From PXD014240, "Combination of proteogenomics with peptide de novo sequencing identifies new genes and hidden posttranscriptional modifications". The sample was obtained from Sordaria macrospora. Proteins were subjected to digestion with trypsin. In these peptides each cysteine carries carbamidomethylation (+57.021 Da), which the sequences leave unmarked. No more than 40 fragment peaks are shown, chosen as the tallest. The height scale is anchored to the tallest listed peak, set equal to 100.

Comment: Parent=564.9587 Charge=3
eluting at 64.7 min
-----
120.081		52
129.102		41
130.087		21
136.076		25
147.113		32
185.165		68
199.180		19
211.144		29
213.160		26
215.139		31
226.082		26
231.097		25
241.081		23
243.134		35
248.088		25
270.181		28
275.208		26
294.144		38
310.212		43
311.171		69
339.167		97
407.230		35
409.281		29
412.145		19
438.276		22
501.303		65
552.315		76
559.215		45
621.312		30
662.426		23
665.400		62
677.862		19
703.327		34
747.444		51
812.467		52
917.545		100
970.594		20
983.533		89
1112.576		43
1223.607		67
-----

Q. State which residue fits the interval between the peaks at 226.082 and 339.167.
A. The two peaks differ by 113.085; this matches leucine or isoleucine (L/I), residue mass 113.084.

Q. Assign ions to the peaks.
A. 147.113: y1 +K; 275.208: y2 +K; 438.276: y3 +Y; 552.315: y4 +N; 665.400: y5 +I; 812.467: y6 +F; 983.533: y8 +GN; 1112.576: y9 +E; 621.312: y10^2 +E; 226.082: b2 +(-17.03)-QN; 339.167: b3 +L; 129.102: y1-H2O; 130.087: y1-NH3; 1223.607: y10-H2O; 311.171: a3; 215.139: int LE-CO; 243.134: int LE; 120.081: Imm-F; 136.076: Imm-Y

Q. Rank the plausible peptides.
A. (-17.03)-QNLLEEGNFINYKK [99%]
Looks chimeric with: VIGIFVPSVAK [z=2] - 213.160: b2; 270.181: b3; 501.303: y5; 747.444: y7; 917.545: y9